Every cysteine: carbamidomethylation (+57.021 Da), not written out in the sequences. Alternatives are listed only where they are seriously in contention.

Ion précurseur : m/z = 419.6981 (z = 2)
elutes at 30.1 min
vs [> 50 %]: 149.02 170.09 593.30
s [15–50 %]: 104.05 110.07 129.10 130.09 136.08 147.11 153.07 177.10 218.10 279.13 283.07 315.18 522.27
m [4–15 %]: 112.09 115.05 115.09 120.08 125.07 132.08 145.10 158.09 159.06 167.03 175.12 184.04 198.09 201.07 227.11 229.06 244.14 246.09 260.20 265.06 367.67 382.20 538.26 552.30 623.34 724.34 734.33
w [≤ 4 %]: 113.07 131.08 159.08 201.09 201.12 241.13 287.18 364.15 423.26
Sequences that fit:
1) NMASRPY: 95%
Elemental formula: C35H55N11O11S; Precursor error: +1.6 ppm; Bonds covered: 4 of 6; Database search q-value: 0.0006; Source protein: Ceruloplasmin (CP, F6PQ46); Protein positions: 826-832; Measured neutral mass: 837.382 Da; Specificity: one end was not made by the enzyme; Residues whose order the peaks leave open: S4-R5, P6-Y7
Marked peaks: immonium M at 104.05; immonium R-NH3 at 112.09; immonium Y at 136.08; a2 at 218.10; b2-NH3 at 229.06; b2 at 246.09; y2 at 279.13; ASR internal at 315.18; y4 at 522.27; y5 at 593.30; y6 at 724.34

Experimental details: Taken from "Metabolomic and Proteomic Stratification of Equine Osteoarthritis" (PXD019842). organism=Equus caballus. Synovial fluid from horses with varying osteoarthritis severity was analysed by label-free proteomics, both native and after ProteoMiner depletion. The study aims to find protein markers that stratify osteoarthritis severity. Sample details: material: synovial fluid; extract: ProteoMiner depleted. Digestion was done with trypsin. The mass spectrometer was Q Exactive.